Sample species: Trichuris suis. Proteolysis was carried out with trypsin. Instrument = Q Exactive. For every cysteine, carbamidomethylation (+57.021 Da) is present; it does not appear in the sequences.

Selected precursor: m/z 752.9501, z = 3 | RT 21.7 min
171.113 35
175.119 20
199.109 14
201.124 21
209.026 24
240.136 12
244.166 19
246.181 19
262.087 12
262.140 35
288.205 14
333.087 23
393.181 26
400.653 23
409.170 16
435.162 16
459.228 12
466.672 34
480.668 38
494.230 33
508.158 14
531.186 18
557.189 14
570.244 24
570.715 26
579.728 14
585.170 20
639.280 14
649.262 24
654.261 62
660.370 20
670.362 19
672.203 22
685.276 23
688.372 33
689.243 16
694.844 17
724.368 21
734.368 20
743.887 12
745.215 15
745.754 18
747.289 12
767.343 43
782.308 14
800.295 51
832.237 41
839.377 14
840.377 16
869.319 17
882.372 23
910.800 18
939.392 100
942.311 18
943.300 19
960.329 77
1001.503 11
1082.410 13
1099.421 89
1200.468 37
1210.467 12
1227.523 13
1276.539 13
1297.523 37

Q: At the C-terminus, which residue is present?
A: Lysine, written K.

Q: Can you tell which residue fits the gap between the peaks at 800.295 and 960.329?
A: The interval measures 160.034 and matches cysteine (C) with carbamidomethylation, residue mass 160.031.

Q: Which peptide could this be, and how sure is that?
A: {"KSCGHDDCPTCGDICTMDK": 0.99}

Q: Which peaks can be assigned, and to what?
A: [(199.109, "b2-NH3"), (262.087, "internal-TC"), (262.140, "y2"), (333.087, "internal-CGD"), (393.181, "y3"), (400.653, "b7 2+"), (480.668, "b8 2+"), (494.230, "y4"), (531.186, "internal-PTCGD"), (570.244, "b5"), (570.715, "b10-H2O 2+"), (649.262, "y11 2+"), (654.261, "y5"), (685.276, "b6"), (745.754, "b13 2+"), (767.343, "y6"), (800.295, "b7"), (882.372, "y7"), (939.392, "y8"), (942.311, "b8-H2O"), (943.300, "b8-NH3"), (960.329, "b8"), (1099.421, "y9"), (1200.468, "y10"), (1297.523, "y11")]